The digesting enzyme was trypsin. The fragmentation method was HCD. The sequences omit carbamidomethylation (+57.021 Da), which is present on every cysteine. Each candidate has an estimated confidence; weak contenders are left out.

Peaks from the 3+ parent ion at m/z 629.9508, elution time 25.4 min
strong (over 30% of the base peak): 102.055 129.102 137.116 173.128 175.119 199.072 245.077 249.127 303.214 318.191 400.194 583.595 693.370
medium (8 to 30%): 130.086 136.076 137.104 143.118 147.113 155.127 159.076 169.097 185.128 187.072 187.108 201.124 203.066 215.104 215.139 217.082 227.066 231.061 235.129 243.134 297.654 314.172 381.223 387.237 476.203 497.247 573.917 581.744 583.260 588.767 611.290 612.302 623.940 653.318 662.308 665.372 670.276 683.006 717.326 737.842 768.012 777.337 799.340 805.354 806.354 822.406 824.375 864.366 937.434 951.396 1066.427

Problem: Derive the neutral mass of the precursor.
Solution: 1886.831 Da, i.e. (m/z − 1.00728) × 3.

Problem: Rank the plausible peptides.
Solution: RENPPVEDSSDEDDKR
Conf.: confident

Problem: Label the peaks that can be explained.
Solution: 175.12 is y1+, 303.21 is y2+, 662.31 is y5+, 777.34 is y6+, 864.37 is y7+, 951.40 is y8+, 476.20 is y8++, 1066.43 is y9+, 400.19 is b3+, 497.25 is b4+, 249.13 is b4++, 297.65 is b5++, 693.37 is b6+, 822.41 is b7+, 937.43 is b8+, 665.37 is a6+, 623.94 is precursor-H2O+++, 102.06 is Imm-E

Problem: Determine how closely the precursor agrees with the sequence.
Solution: +3.4 ppm, based on a calculated m/z of 629.9487.